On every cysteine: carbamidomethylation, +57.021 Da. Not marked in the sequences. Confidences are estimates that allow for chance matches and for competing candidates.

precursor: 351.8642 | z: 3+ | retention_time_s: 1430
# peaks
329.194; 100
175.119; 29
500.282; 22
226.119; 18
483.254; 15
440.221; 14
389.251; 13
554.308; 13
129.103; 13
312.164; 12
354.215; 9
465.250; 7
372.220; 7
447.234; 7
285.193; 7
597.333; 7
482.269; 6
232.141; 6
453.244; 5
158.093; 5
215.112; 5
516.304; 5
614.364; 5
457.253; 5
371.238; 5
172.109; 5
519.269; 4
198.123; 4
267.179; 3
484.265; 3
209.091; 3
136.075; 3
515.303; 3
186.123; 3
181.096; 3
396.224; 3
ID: KGVSQPQPGR (prob. 0.99)
Calculated mass: 1052.5727 Da | Share of listed intensity explained: 77% | Bonds covered: 8 of 9 | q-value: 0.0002 | From protein: Transgelin-2 (Tagln2, Q5XFX0) | Observed mass: 1052.571 Da | Residues whose order the peaks leave open: K1-G2
Fragment annotation:
mz,ion
158.093,y1-NH3
175.119,y1
186.123,b2
198.123,internal QP-CO
215.112,y2-NH3
226.119,internal QP
232.141,y2
267.179,b3-H2O
285.193,b3
312.164,y3-NH3
329.194,y3
354.215,b4-H2O
372.220,b4
440.221,y4-NH3
457.253,y4
482.269,b5-H2O
483.254,b5-NH3
500.282,b5
554.308,y5
597.333,b6

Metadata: This one is from Rattus norvegicus. Enzymatic digestion was performed using trypsin. Spectra from Q Exactive.